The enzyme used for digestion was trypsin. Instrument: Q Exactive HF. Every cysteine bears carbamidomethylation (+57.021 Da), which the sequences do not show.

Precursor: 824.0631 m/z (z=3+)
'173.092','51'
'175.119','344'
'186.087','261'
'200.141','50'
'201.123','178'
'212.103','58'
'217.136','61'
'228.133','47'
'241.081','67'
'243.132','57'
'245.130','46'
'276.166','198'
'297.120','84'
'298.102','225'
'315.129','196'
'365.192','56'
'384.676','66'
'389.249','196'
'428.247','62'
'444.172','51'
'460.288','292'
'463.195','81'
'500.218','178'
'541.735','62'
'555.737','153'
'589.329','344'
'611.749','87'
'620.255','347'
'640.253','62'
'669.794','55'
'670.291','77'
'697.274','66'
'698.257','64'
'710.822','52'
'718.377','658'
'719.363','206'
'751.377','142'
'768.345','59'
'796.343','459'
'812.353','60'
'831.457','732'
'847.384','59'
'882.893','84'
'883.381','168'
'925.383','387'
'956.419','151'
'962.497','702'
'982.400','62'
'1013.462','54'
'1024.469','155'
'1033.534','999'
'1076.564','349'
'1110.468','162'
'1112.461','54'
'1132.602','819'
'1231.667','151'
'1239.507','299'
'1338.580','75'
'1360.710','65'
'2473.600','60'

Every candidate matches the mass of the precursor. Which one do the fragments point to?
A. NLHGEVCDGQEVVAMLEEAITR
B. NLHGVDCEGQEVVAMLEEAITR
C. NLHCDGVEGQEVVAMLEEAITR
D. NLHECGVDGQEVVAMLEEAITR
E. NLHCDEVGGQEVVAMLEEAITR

Candidate C.

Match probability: 99%
Peak annotations: y1+ = 175.119, int(GQ) = 186.087, a2+ = 200.141, int(ML-CO) = 217.136, b2+ = 228.133, int(LE) = 243.132, int(ML) = 245.130, y2+ = 276.166, int(EGQ-H2O) = 297.120, int(EGQ) = 315.129, b3+ = 365.192, y3+ = 389.249, int(EGQE) = 444.172, y4+ = 460.288, b8++ = 463.195, b10++ = 555.737, y5+ = 589.329, b11-NH3++ = 611.749, b11++ = 620.255, b5+ = 640.253, b12++ = 669.794, b12++ M+1 = 670.291, b6+ = 697.274, b13-NH3++ = 710.822, y6+ = 718.377, a7+ = 768.345, b7+ = 796.343, y7+ = 831.457, b8+ = 925.383, y8+ = 962.497, b9+ = 982.400, y9+ = 1033.534, b10+ = 1110.468, y10+ = 1132.602, y11+ = 1231.667, b11+ = 1239.507, b12+ = 1338.580, y12+ = 1360.710